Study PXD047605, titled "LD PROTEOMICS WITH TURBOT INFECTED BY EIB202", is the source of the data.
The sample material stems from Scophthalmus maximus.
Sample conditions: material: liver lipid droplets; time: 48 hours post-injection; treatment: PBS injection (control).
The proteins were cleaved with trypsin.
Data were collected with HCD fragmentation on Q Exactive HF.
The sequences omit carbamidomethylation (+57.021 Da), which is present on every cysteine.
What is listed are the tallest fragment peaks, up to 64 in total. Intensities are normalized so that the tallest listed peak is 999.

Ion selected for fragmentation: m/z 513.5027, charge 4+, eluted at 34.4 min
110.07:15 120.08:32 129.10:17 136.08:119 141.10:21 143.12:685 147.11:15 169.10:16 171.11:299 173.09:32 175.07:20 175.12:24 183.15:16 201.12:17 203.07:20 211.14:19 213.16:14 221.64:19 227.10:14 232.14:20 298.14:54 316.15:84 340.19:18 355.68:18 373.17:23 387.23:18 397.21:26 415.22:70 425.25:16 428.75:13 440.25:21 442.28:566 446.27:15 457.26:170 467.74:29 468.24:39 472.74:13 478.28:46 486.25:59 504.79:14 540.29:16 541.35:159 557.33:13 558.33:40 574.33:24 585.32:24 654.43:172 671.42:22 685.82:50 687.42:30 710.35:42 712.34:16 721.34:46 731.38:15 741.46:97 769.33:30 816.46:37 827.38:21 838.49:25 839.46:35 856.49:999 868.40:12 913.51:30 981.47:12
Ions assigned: 110.07 -> immonium H | 120.08 -> immonium F | 129.10 -> y1-H2O | 136.08 -> immonium Y | 147.11 -> y1 | 298.14 -> y5-H2O²⁺ | 355.68 -> y6²⁺ | 472.74 -> y17⁴⁺ | 540.29 -> y10²⁺ | 710.35 -> y6
Peptide: YPDAHQLFVGNVPHDVDK, probability 60%
Measured neutral mass: 2049.982 Da
Probable second peptide in the scan: AVDSLVPIGR (2+, m/z 513.80): 171.11 -> b2 | 175.12 -> y1 | 232.14 -> y2 | 373.17 -> b4 | 442.28 -> y4 | 486.25 -> b5 | 541.35 -> y5 | 585.32 -> b6 | 654.43 -> y6 | 741.46 -> y7 | 856.49 -> y8